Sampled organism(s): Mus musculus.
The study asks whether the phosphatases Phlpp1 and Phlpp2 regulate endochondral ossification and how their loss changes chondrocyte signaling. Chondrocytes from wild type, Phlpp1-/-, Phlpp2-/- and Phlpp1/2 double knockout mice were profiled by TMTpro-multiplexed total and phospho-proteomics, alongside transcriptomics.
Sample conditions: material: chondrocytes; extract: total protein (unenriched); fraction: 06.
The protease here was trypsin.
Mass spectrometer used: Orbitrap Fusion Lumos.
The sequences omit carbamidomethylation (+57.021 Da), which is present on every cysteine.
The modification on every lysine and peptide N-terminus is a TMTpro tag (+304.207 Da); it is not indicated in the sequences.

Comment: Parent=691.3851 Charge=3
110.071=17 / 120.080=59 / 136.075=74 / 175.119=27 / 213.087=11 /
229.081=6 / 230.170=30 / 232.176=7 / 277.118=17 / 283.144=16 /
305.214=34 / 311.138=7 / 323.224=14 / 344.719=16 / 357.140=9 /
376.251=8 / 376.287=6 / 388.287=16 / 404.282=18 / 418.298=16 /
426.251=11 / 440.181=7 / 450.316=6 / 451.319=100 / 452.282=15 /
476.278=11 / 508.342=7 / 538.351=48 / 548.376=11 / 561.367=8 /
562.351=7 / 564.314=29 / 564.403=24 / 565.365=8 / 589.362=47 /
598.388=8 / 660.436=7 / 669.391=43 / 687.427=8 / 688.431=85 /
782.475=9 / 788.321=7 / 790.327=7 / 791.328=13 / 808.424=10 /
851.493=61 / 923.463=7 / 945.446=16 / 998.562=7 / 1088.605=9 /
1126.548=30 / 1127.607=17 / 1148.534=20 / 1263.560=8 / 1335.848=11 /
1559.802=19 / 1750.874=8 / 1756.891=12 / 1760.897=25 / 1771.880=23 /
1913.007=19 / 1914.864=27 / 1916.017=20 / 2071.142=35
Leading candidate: GNLVYFEYIMSK (0.99)
Modifications: only the fixed ones; Elemental formula: C85[13C]14H152N16[15N]4O25S; Monoisotopic mass: 2071.1309 Da; Precursor error: +1.2 ppm; Backbone bonds with an ion: 10 of 11; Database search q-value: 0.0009; Source protein: Prolyl 4-hydroxylase subunit alpha-1 (P4ha1, Q60715); Observed mass: 2071.133 Da; Order taken from the database: G1-N2
Assignments: 451.319 -> y1 | 688.431 -> b4 | 136.075 -> imm. Y | 851.493 -> b5 | 120.080 -> imm. F | 538.351 -> y2 | 589.362 -> b3 | 669.391 -> y3 | 305.214 -> cleaved tag | 277.118 -> int FE | 1127.607 -> b7 | 283.144 -> int YF-CO | 476.278 -> b2 | 782.475 -> y4 | 561.367 -> a3 | 660.436 -> a4 | 311.138 -> int YF | 440.181 -> int YFE | 998.562 -> b6